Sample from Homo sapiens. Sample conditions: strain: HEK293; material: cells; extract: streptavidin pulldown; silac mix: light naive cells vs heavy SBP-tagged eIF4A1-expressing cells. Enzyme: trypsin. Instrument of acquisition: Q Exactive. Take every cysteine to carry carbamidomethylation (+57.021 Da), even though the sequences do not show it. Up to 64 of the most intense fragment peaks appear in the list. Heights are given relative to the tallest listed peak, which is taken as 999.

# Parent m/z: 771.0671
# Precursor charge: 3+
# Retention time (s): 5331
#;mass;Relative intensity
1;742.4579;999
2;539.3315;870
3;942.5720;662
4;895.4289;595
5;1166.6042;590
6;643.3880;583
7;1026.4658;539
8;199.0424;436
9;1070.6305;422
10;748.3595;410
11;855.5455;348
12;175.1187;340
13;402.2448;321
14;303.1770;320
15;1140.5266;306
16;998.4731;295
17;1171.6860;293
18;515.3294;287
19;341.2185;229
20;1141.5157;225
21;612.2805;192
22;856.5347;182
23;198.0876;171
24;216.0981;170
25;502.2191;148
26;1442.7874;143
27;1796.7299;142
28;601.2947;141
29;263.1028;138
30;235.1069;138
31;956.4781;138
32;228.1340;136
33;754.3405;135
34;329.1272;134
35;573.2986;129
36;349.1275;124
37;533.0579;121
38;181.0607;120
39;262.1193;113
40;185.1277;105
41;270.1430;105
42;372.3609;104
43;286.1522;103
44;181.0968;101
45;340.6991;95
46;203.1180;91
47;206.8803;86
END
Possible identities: {"SEREVFFMNTQSIVQLVQR": "99%"}
Elemental formula: C101H163N29O31S
Calculated monoisotopic mass: 2310.1791 Da
Mass error: +0.2 ppm
Intensity explained: 65%
Bond coverage: 15 of 18
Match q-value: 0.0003
Order not fixed by the main ion series: S1-E4
Ions assigned: 175.1187: y1+ | 198.0876: int NT-H2O | 216.0981: int NT | 228.1340: int VQ | 286.1522: y2-NH3+ | 303.1770: y2+ | 341.2185: int IVQ | 402.2448: y3+ | 502.2191: b4+ | 515.3294: y4+ | 573.2986: a5+ | 601.2947: b5+ | 612.2805: b10-H2O++ | 643.3880: y5+ | 742.4579: y6+ | 748.3595: b6+ | 855.5455: y7+ | 895.4289: b7+ | 942.5720: y8+ | 998.4731: a8+ | 1026.4658: b8+ | 1070.6305: y9+ | 1140.5266: b9+ | 1171.6860: y10+